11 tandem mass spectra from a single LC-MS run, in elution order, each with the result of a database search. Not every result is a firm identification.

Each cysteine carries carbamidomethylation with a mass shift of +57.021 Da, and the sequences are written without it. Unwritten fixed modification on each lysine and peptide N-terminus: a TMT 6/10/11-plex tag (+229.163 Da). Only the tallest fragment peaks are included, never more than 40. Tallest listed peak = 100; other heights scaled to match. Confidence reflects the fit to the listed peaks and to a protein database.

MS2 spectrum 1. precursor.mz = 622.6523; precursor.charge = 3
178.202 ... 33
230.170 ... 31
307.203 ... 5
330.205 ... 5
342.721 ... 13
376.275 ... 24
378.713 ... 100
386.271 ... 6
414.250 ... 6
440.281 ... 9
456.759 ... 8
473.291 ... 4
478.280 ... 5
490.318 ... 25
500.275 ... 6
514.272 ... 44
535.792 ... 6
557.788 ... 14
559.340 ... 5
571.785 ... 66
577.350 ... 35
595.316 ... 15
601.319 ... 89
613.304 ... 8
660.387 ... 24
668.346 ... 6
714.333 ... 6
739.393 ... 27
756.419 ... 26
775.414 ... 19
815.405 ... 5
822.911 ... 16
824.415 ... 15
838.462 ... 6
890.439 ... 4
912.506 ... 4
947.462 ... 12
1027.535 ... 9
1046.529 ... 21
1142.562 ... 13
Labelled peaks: 376.275 [y1] | 490.318 [y2] | 577.350 [y3] | 386.271 [b1] | 756.419 [b5] | 378.713 [b5^2] | 912.506 [b7] | 456.759 [b7^2] | 1027.535 [b8] | 514.272 [b8^2] | 1142.562 [b9] | 571.785 [b9^2] | 473.291 [y2-17] | 559.340 [y3-18] | 660.387 [y4-64] | 775.414 [y5-64] | 890.439 [y6-64] | 947.462 [y7-64] | 1046.529 [y8-64] | 440.281 [b2-17] | 739.393 [b5-17] | 838.462 [b6-17] | 601.319 [parent-64^3] | 230.170 [tag ion]
Proposed sequence: RAPSDVGDDM(+15.99)SNK - 0.99
Theoretical neutral mass: 1864.9355 Da | Error: -0.2 ppm | Intensity explained: 79% | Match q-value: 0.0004

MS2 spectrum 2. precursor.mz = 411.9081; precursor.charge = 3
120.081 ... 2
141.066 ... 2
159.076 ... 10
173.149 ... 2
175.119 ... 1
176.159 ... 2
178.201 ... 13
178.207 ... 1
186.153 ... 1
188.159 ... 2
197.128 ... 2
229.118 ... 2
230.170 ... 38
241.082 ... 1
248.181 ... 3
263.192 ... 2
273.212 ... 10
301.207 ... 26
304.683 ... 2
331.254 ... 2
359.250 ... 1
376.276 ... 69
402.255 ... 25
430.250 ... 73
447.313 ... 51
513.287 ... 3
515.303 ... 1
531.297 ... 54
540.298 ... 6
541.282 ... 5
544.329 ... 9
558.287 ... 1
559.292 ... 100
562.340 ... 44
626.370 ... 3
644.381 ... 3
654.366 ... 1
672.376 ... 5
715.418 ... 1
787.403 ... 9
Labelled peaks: 376.276 [y1] | 447.313 [y2] | 562.340 [y3] | 301.207 [b1] | 430.250 [b2] | 559.292 [b3] | 672.376 [b4] | 787.403 [b5] | 359.250 [y1-17] | 544.329 [y3-18] | 541.282 [b3-18] | 654.366 [b4-18] | 273.212 [a1] | 402.255 [a2] | 531.297 [a3] | 644.381 [a4] | 229.118 [internal-ID] | 230.170 [tag ion]
Proposed sequence: AEEIDAK - 0.99
Theoretical neutral mass: 1232.7018 Da | Error: +0.5 ppm | Intensity explained: 89% | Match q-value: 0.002

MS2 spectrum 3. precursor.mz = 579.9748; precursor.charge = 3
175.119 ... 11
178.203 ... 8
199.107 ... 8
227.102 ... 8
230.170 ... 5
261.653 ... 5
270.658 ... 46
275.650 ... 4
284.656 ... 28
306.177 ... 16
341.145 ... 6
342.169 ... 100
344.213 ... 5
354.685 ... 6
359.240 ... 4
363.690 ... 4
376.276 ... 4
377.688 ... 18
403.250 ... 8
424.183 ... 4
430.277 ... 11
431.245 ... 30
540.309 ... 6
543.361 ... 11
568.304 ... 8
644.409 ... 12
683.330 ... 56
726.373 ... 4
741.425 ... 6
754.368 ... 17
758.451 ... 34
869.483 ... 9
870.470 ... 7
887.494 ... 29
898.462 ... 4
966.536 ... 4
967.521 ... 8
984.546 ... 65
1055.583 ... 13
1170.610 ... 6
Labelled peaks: 175.119 [y1] | 359.240 [y3] | 430.277 [y4] | 543.361 [y5] | 644.409 [y6] | 758.451 [y7] | 887.494 [y8] | 984.546 [y9] | 1055.583 [y10] | 1170.610 [y11] | 344.213 [b2] | 431.245 [b3] | 568.304 [b4] | 284.656 [b4^2] | 683.330 [b5] | 342.169 [b5^2] | 754.368 [b6] | 377.688 [b6^2] | 741.425 [y7-17] | 869.483 [y8-18] | 870.470 [y8-17] | 966.536 [y9-18] | 967.521 [y9-17] | 275.650 [b4-18^2] | 403.250 [a3] | 540.309 [a4] | 726.373 [a6] | 199.107 [internal-PE-28] | 227.102 [internal-PE] | 341.145 [internal-PEN] | 230.170 [tag ion]
Proposed sequence: GGSHDAPENTLAAIR - 0.99
Theoretical neutral mass: 1736.9009 Da | Error: +1.0 ppm | Intensity explained: 85% | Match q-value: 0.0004

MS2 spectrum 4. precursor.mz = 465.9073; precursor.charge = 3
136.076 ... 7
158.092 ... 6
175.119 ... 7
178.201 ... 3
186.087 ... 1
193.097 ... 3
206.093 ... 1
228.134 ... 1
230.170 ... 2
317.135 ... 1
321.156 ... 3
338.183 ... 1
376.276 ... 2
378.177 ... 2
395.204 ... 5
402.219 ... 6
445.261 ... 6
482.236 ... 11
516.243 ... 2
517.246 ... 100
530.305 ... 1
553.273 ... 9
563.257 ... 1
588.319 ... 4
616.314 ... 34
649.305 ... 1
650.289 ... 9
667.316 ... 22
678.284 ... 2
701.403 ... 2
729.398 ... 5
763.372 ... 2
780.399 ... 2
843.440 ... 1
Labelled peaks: 175.119 [y1] | 338.183 [y2] | 395.204 [y3] | 482.236 [y4] | 553.273 [y5] | 667.316 [y6] | 780.399 [y7] | 402.219 [b2] | 517.246 [b3] | 616.314 [b4] | 729.398 [b5] | 843.440 [b6] | 158.092 [y1-17] | 321.156 [y2-17] | 378.177 [y3-17] | 649.305 [y6-18] | 650.289 [y6-17] | 763.372 [y7-17] | 588.319 [a4] | 701.403 [a5] | 186.087 [internal-NA] | 228.134 [internal-IN] | 136.076 [Imm-Y] | 230.170 [tag ion]
Proposed sequence: GDDVINASGYR - 0.99
Theoretical neutral mass: 1394.6993 Da | Error: +0.6 ppm | Intensity explained: 92% | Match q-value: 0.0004

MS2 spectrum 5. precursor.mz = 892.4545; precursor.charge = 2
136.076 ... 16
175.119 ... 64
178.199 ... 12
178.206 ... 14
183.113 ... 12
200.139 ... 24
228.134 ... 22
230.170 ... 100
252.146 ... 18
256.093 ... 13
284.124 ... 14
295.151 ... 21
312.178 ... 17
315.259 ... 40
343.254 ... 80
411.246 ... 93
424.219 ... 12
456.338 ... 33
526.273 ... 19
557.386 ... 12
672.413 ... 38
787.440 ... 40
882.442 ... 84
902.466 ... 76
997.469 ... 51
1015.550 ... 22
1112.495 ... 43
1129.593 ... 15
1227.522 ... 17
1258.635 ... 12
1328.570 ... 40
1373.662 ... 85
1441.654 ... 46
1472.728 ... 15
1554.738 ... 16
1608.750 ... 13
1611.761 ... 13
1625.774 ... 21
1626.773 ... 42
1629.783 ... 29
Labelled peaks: 175.119 [y1] | 312.178 [y2] | 411.246 [y3] | 526.273 [y4] | 882.442 [y7] | 997.469 [y8] | 1112.495 [y9] | 1227.522 [y10] | 1328.570 [y11] | 1441.654 [y12] | 343.254 [b1] | 456.338 [b2] | 557.386 [b3] | 672.413 [b4] | 787.440 [b5] | 902.466 [b6] | 1015.550 [b7] | 1129.593 [b8] | 1258.635 [b9] | 1373.662 [b10] | 1472.728 [b11] | 295.151 [y2-17] | 315.259 [a1] | 200.139 [internal-LN-28] | 228.134 [internal-LN] | 230.170 [tag ion]
Proposed sequence: LLTDDDLNEDVHR - 0.99
Theoretical neutral mass: 1782.8951 Da | Error: -0.4 ppm | Intensity explained: 82% | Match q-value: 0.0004

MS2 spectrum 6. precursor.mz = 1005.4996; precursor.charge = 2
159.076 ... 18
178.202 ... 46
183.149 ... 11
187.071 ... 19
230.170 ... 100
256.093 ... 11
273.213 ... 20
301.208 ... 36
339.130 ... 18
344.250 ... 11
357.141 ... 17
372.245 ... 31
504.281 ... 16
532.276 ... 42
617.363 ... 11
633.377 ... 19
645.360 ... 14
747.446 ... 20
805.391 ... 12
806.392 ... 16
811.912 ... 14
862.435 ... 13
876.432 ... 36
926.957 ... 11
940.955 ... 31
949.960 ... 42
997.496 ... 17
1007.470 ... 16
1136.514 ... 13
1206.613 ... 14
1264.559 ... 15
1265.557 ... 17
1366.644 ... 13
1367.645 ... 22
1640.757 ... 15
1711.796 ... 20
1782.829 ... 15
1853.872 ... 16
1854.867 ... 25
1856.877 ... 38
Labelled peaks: 747.446 [y4] | 301.208 [b1] | 372.245 [b2] | 532.276 [b3] | 645.360 [b4] | 805.391 [b5] | 876.432 [b6] | 273.213 [a1] | 344.250 [a2] | 504.281 [a3] | 617.363 [a4] | 230.170 [tag ion]
Proposed sequence: AACICAEEEKEEL - 0.99
Theoretical neutral mass: 2008.9851 Da | Error: -0.2 ppm | Intensity explained: 39% | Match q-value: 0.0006

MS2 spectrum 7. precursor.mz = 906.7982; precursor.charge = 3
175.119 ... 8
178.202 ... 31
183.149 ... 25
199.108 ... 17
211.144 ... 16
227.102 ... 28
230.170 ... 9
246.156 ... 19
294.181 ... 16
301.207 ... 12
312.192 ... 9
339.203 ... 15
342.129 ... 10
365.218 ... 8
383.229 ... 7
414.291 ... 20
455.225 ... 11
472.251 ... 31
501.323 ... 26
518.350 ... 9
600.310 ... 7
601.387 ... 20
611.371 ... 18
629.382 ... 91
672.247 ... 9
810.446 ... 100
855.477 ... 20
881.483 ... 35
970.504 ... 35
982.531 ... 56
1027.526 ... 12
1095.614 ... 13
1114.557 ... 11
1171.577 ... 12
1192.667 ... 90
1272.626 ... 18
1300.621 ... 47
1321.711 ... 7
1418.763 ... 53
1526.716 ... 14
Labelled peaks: 175.119 [y1] | 246.156 [y2] | 472.251 [y4] | 600.310 [y5] | 810.446 [y7] | 881.483 [y8] | 982.531 [y9] | 1095.614 [y10] | 1192.667 [y11] | 1321.711 [y12] | 1418.763 [y13] | 301.207 [b1] | 414.291 [b2] | 501.323 [b3] | 629.382 [b4] | 855.477 [b6] | 970.504 [b7] | 1027.526 [b8] | 1114.557 [b9] | 1171.577 [b10] | 1300.621 [b11] | 1526.716 [b13] | 455.225 [y4-17] | 611.371 [b4-18] | 601.387 [a4] | 1272.626 [a11] | 183.149 [internal-PL-28] | 199.108 [internal-PE-28] | 211.144 [internal-PL] | 227.102 [internal-PE] | 294.181 [internal-PLT-18] | 312.192 [internal-PLT] | 339.203 [internal-PLQ] | 342.129 [internal-PED] | 383.229 [internal-PLTA] | 230.170 [tag ion]
Proposed sequence: ALSQPEDGSGEPEPLTAPLQPEAR - 0.99
Theoretical neutral mass: 2717.3711 Da | Error: +0.6 ppm | Intensity explained: 94% | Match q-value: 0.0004

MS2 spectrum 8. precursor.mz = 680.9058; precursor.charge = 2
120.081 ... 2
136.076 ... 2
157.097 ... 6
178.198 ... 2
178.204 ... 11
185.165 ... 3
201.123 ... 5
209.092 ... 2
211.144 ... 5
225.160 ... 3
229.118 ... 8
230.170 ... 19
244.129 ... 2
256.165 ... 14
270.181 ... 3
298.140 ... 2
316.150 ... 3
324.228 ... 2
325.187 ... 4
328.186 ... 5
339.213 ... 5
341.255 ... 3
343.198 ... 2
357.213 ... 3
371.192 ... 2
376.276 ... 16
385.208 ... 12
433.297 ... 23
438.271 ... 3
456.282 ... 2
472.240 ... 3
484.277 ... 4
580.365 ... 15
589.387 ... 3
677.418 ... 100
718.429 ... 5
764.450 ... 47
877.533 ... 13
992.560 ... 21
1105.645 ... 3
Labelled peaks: 376.276 [y1] | 120.081 [Imm-F] | 136.076 [Imm-Y] | 230.170 [tag ion]
Proposed sequence: LGFYFQK - 0.60 or none of these - 0.40

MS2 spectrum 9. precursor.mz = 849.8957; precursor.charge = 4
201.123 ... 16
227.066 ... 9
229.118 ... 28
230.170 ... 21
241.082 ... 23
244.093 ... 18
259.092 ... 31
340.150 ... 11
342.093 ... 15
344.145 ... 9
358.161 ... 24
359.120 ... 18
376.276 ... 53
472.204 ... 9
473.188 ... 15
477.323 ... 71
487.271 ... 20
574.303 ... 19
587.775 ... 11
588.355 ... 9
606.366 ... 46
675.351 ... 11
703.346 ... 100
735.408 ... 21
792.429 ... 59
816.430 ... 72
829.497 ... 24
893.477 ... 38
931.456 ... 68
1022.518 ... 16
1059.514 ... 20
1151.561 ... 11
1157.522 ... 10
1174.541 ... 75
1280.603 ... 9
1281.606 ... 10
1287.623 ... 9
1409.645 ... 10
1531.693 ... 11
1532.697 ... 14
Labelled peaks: 376.276 [y1] | 477.323 [y2] | 606.366 [y3] | 735.408 [y4] | 792.429 [y5] | 893.477 [y6] | 1022.518 [y7] | 1151.561 [y8] | 1280.603 [y9] | 1409.645 [y10] | 487.271 [b2] | 574.303 [b3] | 703.346 [b4] | 816.430 [b5] | 931.456 [b6] | 1059.514 [b7] | 1174.541 [b8] | 1287.623 [b9] | 1531.693 [b11] | 588.355 [y3-18] | 1157.522 [b8-17] | 675.351 [a4] | 201.123 [internal-LD-28] | 229.118 [internal-LD] | 241.082 [internal-EE-18] | 244.093 [internal-DQ] | 259.092 [internal-EE] | 340.150 [internal-ELD-18] | 344.145 [internal-EDV] | 358.161 [internal-ELD] | 359.120 [internal-DQD] | 472.204 [internal-LDQD] | 473.188 [internal-DLED] | 230.170 [tag ion] | 1281.606 [y9 13C] | 1532.697 [b11 13C]
Proposed sequence: EQSELDQDLEDVEEVEEEETGEETK - 0.99
Theoretical neutral mass: 3395.5517 Da | Error: +0.6 ppm | Intensity explained: 94% | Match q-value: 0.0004

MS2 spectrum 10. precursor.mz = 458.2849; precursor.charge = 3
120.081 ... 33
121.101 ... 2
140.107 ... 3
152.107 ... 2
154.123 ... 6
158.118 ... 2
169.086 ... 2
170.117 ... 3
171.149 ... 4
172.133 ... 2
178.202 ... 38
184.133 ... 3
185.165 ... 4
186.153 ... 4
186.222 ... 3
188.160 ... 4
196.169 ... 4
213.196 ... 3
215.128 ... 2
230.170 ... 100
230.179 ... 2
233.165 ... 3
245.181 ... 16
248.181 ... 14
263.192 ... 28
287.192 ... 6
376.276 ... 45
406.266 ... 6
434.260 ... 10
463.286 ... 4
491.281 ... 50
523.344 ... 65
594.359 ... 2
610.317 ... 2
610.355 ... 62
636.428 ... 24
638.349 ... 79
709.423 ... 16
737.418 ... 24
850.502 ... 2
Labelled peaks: 376.276 [y1] | 523.344 [y2] | 636.428 [y3] | 287.192 [b1] | 434.260 [b2] | 491.281 [b3] | 638.349 [b4] | 737.418 [b5] | 850.502 [b6] | 406.266 [a2] | 463.286 [a3] | 610.355 [a4] | 709.423 [a5] | 120.081 [Imm-F] | 230.170 [tag ion]
Proposed sequence: GFGFVLFK - 0.99
Theoretical neutral mass: 1371.8320 Da | Error: +0.6 ppm | Intensity explained: 77% | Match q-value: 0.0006

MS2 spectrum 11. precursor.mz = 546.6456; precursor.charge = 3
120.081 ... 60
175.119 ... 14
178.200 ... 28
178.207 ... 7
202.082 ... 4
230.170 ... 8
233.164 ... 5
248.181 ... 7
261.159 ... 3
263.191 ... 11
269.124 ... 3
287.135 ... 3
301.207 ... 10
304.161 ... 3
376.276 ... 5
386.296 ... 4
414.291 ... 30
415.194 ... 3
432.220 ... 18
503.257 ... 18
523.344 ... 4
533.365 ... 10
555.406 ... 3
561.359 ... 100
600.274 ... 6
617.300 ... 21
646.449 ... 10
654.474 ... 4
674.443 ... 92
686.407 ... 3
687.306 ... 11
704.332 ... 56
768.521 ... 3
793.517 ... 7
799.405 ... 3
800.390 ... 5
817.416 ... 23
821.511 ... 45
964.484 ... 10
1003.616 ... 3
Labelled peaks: 175.119 [y1] | 304.161 [y2] | 432.220 [y4] | 503.257 [y5] | 617.300 [y6] | 704.332 [y7] | 817.416 [y8] | 964.484 [y9] | 301.207 [b1] | 414.291 [b2] | 561.359 [b3] | 674.443 [b4] | 821.511 [b5] | 287.135 [y2-17] | 415.194 [y4-17] | 600.274 [y6-17] | 687.306 [y7-17] | 799.405 [y8-18] | 800.390 [y8-17] | 1003.616 [b7-18] | 386.296 [a2] | 533.365 [a3] | 646.449 [a4] | 793.517 [a5] | 202.082 [internal-SN] | 233.164 [internal-IF-28] | 261.159 [internal-IF] | 120.081 [Imm-F] | 230.170 [tag ion]
Proposed sequence: AIFIFLSNAGAER - 0.99
Theoretical neutral mass: 1636.9140 Da | Error: +0.6 ppm | Intensity explained: 88% | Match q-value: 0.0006

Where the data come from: The origin of the sample is Mus musculus. Study of how liver-specific loss of the biotin ligase Hlcs, which removes all biotin-dependent carboxylation, changes the liver proteome. Livers of 24 h fasted Hlcs floxed mice injected with eGFP (control) or iCre virus were pooled in one TMT 10-plex set and fractionated into 24 fractions. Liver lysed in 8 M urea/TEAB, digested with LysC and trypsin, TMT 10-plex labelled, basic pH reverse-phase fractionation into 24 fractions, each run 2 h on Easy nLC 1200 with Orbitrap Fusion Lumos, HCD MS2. Experimental condition: run type: fraction series; material: liver; genotype: Hlcs floxed; time: 24 h fasted; tmt mix: eGFP-injected control and iCre-injected Hlcs liver knockout; fraction: 23. Enzymatic digestion was performed using trypsin. Measured on Orbitrap Fusion Lumos (HCD).